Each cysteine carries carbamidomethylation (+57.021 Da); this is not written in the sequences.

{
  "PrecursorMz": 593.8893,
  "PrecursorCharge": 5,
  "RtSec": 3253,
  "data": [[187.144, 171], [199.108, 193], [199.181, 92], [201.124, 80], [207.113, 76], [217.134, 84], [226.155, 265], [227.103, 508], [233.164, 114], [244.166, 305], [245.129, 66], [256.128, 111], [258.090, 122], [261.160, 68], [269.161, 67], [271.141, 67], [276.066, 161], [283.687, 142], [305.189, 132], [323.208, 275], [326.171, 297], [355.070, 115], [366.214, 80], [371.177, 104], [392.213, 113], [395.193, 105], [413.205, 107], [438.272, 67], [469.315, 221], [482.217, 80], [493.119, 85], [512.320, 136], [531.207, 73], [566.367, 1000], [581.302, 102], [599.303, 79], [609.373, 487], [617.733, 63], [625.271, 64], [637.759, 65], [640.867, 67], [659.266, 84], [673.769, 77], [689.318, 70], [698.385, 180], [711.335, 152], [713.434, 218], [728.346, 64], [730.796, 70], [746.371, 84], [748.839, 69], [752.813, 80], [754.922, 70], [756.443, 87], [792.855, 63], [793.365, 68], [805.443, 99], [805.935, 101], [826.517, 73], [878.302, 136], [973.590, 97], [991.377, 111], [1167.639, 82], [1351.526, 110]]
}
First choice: no confident match
Neutral mass: 2964.410 Da

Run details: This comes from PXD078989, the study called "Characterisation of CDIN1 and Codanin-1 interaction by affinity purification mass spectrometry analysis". Taxon: Homo sapiens. The proteins were cleaved with trypsin. Fragmentation by HCD; spectra measured on Q Exactive.